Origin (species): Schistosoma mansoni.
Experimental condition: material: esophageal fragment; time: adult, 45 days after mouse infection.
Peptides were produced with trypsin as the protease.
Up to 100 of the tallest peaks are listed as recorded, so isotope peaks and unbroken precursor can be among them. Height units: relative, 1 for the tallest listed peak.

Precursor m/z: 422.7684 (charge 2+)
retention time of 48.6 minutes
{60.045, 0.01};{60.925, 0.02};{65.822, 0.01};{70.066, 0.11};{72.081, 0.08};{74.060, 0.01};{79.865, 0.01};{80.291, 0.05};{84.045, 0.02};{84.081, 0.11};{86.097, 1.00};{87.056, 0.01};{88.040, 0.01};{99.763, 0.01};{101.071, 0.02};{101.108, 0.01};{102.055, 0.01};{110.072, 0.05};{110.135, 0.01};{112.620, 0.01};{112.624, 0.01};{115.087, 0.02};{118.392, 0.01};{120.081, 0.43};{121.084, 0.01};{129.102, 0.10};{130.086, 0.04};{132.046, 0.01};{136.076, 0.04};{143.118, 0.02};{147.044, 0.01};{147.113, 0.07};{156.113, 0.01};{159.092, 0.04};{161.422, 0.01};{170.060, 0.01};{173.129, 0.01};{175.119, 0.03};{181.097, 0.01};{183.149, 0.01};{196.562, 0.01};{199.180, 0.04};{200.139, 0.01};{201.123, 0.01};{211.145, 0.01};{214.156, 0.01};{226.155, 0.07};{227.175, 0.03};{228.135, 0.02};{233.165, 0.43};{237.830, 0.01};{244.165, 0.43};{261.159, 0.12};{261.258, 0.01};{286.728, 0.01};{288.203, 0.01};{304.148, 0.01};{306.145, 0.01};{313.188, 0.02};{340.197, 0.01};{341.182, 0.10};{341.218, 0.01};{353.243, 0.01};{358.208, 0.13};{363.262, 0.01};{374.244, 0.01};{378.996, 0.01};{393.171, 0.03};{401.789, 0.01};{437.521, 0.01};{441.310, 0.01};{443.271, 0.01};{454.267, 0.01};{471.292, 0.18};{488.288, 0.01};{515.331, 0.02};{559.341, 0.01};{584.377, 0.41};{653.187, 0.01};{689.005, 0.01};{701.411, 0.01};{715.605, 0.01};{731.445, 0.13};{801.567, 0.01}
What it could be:
1. LFILNPK (confidence 0.99)
Modifications: none
Chemical formula: C42H69N9O9
Theoretical neutral mass: 843.5218 Da
Explained intensity: 83%
Bond coverage: 6 of 6
Organism: Schistosoma mansoni
Labelled peaks: imm. P = 70.066; imm. K-NH3 = 84.081; imm. L/I = 86.097; imm. N = 87.056; imm. K = 101.108; imm. F = 120.081; imm. F iso1 = 121.084; y1-H2O = 129.102; y1-NH3 = 130.086; y1 = 147.113; internal IL-CO = 199.180; internal LN-CO = 200.139; y2-H2O = 226.155; internal IL = 227.175; internal LN = 228.135; a2 = 233.165; y2 = 244.165; b2 = 261.159; y3-H2O = 340.197; y3-NH3 = 341.182; internal ILN = 341.218; y3 = 358.208; b3 = 374.244; y4-NH3 = 454.267; y4 = 471.292; internal FILN = 488.288; y5 = 584.377; y6 = 731.445